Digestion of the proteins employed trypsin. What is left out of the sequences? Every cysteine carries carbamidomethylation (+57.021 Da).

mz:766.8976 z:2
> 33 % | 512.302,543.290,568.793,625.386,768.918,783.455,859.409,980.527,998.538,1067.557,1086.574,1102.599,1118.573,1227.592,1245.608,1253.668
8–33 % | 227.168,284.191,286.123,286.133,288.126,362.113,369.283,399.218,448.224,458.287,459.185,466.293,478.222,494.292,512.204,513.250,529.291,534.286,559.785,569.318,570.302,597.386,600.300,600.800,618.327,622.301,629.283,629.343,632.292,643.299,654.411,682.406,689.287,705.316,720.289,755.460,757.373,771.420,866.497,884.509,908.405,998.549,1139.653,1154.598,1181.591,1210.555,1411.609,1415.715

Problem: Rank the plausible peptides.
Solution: IIGIDLGTTNSCVAV
Match probability: 99%

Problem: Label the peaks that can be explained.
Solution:
  448.22 y4
  908.41 y9
  284.19 b3
  512.30 b5
  625.39 b6
  682.41 b7
  783.46 b8
  884.51 b9
  998.55 b10
  1245.61 b12
  1415.72 b14
  494.29 b5-H2O
  866.50 b9-H2O
  980.53 b10-H2O
  1067.56 b11-H2O
  1227.59 b12-H2O
  654.41 a7
  755.46 a8
  362.11 int NSC

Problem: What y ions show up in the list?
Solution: y4 and y9.

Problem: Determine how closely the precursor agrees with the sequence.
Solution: Theory gives m/z 766.9031; the error is then -7.1 ppm.